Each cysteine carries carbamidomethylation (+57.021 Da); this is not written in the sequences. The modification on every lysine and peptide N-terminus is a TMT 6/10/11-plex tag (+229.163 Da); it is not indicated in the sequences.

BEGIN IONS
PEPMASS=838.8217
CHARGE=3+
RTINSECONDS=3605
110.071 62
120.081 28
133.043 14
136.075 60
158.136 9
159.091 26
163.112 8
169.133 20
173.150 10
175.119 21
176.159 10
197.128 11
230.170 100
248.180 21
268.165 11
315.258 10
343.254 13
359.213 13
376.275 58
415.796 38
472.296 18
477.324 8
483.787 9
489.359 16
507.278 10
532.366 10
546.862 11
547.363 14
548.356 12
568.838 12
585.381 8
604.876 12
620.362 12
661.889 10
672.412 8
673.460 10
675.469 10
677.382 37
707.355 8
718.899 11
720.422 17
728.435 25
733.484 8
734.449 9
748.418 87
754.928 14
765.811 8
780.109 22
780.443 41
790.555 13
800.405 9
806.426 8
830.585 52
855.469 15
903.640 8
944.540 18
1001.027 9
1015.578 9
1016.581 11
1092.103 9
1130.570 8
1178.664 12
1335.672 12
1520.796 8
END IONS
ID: EIISFGSGYGGNSLLGKK (90%)
Formula: C106[13C]12H191N24[15N]3O32 | Theoretical neutral mass: 2513.4462 Da | Error: -1.2 ppm | Intensity explained: 26% | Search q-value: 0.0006 | From protein: Phosphoenolpyruvate carboxykinase, cytosolic [GTP] (Pck1, Q9Z2V4) | Protein positions: 227-244 | Measured neutral mass: 2513.443 Da
Labelled peaks:
* 376.275 = y1
* 790.555 = y3
* 903.640 = y4
* 359.213 = b1
* 472.296 = b2
* 585.381 = b3
* 672.412 = b4
* 120.081 = F immonium
* 136.075 = Y immonium
* 230.170 = tag ion

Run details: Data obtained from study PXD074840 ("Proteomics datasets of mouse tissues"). Origin (species): Mus musculus. Cleaved with trypsin. For these measurements the instrument was Orbitrap Exploris 240 and fragmentation was done by HCD.